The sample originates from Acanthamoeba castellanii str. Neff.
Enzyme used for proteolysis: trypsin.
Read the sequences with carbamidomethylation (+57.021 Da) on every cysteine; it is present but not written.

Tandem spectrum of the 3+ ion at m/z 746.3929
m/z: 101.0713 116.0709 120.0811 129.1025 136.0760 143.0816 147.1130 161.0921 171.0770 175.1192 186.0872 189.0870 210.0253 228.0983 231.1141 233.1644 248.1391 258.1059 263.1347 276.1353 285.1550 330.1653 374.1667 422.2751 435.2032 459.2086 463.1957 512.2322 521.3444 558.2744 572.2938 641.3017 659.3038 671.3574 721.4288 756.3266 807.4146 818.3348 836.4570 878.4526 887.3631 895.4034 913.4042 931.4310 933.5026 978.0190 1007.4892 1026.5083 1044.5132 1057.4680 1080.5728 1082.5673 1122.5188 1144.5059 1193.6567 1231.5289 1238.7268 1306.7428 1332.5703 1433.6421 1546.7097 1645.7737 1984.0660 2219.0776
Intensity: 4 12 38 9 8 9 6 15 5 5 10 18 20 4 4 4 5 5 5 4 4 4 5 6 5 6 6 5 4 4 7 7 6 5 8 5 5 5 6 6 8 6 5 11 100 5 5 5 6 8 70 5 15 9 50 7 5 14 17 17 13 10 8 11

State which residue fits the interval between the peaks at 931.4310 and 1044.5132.
Peak-to-peak difference 113.0822; matches leucine or isoleucine (L/I), residue mass 113.0841.

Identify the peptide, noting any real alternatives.
STGQVETDLIIFPDEAVFKK [almost certain]

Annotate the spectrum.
[(147.1130, "y1 +K"), (422.2751, "y3 +FK"), (521.3444, "y4 +V"), (721.4288, "y6 +EA"), (836.4570, "y7 +D"), (933.5026, "y8 +P"), (1080.5728, "y9 +F"), (1193.6567, "y10 +I"), (1306.7428, "y11 +I"), (189.0870, "b2 +ST"), (374.1667, "b4 +GQ"), (931.4310, "b9"), (1044.5132, "b10 +I"), (129.1025, "y1-H2O"), (171.0770, "b2-H2O"), (228.0983, "b3-H2O"), (1026.5083, "b10-H2O"), (161.0921, "a2"), (186.0872, "int. GQ"), (285.1550, "int. GQV"), (330.1653, "int. VET"), (459.2086, "int. ETDL"), (512.2322, "int. PDEAV"), (659.3038, "int. PDEAVF"), (101.0713, "Q immonium"), (120.0811, "F immonium")]
Probable second peptide in the scan: QFGFIVLTTSSGIMDHEEAR, 3+, precursor 746.70. Ions: y1 175.1192, b2 276.1353, y5 641.3017, y6 756.3266, y7 887.3631, y9 1057.4680, y10 1144.5059, y11 1231.5289, y14 1546.7097